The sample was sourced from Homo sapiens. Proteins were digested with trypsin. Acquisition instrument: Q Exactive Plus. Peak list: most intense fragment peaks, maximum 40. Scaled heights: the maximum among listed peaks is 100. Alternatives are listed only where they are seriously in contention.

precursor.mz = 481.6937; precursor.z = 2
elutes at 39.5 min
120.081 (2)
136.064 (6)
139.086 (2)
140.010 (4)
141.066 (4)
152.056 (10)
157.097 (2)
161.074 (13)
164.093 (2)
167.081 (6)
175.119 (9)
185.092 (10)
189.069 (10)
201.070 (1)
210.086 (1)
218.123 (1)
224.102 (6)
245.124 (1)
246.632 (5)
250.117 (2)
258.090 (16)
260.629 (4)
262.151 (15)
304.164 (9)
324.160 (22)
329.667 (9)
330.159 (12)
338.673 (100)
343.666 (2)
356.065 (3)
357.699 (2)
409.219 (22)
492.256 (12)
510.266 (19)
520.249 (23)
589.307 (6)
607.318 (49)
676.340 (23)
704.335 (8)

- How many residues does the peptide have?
  Its length is 8 residues.

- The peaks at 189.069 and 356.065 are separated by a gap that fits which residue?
  The interval measures 166.996 and matches serine (S) with phosphorylation, residue mass 166.998.

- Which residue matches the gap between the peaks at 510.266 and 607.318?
  The gap comes to 97.052. The residue that fits is proline (P), residue mass 97.053.

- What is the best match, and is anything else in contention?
  * GMS(+79.97)PTFSR (99%)

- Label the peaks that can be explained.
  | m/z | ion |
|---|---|
| 175.12 | y1 |
| 262.15 | y2 |
| 409.22 | y3 |
| 510.27 | y4 |
| 607.32 | y5 |
| 304.16 | y5++ |
| 189.07 | b2 |
| 356.07 | b3 |
| 245.12 | y2-NH3 |
| 492.26 | y4-H2O |
| 246.63 | y4-H2O++ |
| 589.31 | y5-H2O |
| 676.34 | y6-H3PO4 |
| 338.67 | y6-H3PO4++ |
| 258.09 | b3-H3PO4 |
| 161.07 | a2 |
| 120.08 | immonium F |